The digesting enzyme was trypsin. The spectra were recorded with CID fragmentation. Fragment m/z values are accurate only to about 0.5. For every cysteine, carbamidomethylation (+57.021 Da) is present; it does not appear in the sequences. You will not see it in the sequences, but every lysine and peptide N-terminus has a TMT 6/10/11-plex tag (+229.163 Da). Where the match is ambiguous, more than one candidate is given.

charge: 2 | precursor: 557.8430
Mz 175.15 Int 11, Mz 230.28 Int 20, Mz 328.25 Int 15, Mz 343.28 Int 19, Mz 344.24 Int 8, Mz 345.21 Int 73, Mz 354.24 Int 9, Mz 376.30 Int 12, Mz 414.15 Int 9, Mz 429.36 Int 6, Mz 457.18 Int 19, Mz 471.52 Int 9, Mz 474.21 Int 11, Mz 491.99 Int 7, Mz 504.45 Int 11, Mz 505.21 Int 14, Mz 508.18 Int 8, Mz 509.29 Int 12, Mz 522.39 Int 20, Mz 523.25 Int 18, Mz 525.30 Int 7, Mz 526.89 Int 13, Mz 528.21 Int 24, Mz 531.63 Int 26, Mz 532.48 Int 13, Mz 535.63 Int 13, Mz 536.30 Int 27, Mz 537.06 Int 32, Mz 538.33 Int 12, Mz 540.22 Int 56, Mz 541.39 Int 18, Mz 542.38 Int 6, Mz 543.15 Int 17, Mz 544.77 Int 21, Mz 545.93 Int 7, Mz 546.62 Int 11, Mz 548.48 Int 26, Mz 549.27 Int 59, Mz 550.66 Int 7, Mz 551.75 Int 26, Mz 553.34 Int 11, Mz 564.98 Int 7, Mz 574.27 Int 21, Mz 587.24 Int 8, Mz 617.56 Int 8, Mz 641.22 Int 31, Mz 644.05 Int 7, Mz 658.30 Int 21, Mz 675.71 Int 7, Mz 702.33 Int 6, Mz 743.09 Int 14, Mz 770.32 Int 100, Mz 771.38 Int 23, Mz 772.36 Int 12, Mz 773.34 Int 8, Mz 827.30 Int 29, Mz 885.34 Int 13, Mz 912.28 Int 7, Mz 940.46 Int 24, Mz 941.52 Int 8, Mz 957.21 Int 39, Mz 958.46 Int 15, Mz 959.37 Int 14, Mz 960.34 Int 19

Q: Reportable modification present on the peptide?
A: Nope.

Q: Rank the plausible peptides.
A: NLALEGLR 0.99

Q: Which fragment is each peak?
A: 175.15 y1, 345.21 y3, 474.21 y4, 587.24 y5, 658.30 y6, 771.38 y7, 457.18 b2, 528.21 b3, 641.22 b4, 770.32 b5, 827.30 b6, 940.46 b7, 772.36 y7 iso1, 941.52 b7 iso1

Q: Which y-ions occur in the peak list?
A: y1, y3, y4, y5, y6 and y7.

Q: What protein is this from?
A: Coiled-coil domain-containing protein 120 (Ccdc120, A2AEV7), residues 550 to 557.